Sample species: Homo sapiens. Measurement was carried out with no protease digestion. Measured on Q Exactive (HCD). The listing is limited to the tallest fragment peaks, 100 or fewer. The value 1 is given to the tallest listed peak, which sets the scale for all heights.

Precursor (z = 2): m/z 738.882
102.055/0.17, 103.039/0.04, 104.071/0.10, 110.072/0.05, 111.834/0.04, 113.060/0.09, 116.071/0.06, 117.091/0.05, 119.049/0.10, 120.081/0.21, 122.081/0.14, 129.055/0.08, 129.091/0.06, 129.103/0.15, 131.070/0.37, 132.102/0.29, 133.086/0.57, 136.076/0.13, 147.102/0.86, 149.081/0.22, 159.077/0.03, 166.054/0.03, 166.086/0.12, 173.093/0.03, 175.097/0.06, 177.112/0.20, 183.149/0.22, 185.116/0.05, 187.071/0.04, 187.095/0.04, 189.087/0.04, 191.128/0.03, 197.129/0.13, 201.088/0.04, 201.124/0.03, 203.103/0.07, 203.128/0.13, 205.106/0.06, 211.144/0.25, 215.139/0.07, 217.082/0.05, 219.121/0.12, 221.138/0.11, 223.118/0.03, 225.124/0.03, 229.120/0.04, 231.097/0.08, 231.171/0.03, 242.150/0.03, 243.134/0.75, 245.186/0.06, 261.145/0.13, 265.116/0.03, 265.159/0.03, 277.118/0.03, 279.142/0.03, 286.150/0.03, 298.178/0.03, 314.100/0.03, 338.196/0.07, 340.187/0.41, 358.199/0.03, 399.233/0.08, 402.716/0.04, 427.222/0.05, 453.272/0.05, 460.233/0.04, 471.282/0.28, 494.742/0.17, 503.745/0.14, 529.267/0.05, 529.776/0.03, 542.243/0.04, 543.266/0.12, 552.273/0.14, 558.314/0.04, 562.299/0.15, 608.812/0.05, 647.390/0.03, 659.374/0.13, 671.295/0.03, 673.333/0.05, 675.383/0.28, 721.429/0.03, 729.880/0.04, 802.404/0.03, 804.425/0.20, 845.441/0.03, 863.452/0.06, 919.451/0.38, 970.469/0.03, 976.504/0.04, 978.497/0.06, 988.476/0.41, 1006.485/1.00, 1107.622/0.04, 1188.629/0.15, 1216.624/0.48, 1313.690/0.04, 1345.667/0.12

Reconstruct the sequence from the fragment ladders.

A neutral mass of 1475.749 Da follows from the precursor at m/z 738.882 with charge 2+.

y ions, from the C-terminus, starting at water plus a proton (19.018):
y1 132.102: +113.084 = L/I
y2 261.145: +129.043 = E
y4 471.282: +210.137 = a gap that may be L/I + P (this step gives no order)
y5 558.314: +87.032 = S
Gap between the last y ion and the whole peptide (MH+): 918.44 = a gap that this step does not resolve

b ions in order from the N-terminus, measured from a proton (1.007):
b2 286.150: +285.143 = a gap that may be E + R, or V + W (this step gives no order)
b3 399.233: +113.083 = L/I
b4 562.299: +163.066 = Y
b5 675.383: +113.084 = L/I
b6 804.425: +129.042 = E
b7 919.451: +115.026 = D
b8 1006.485: +87.034 = S
b10 1216.624: +210.139 = a gap that may be L/I + P (this step gives no order)
b11 1345.667: +129.043 = E
Remaining mass between the last b ion and MH+ - H2O: 113.08 = L/I

These singly charged ions give only part of the sequence: [285.143]LYLEDS[210.139]EL. I and L are not distinguished.

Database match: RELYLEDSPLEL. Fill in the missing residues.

RE weighs 285.144, for the gap of 285.143.
PL weighs 210.137, for the gap of 210.139.
Whole peptide: calculated 1475.751 Da, measured 1475.749.

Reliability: 0.99
Annotation: Imm-E 102.055, y1 132.102, Imm-Y 136.076, internal PL-28 183.149, internal PL 211.144, y2-18 243.134, y2 261.145, b2 286.150, internal SPL 298.178, internal PLE 340.187, b3 399.233, b6^2 402.716, internal SPLE 427.222, y4-18 453.272, b7^2 460.233, y4 471.282, b8-18^2 494.742, b8^2 503.745, b9-18^2 543.266, b9^2 552.273, y5 558.314, b4 562.299, b10^2 608.812, a5 647.390, b5 675.383, p-18^2 729.880, b6 804.425, b7 919.451, b8-18 988.476, b8 1006.485, a10 1188.629, b10 1216.624, b11 1345.667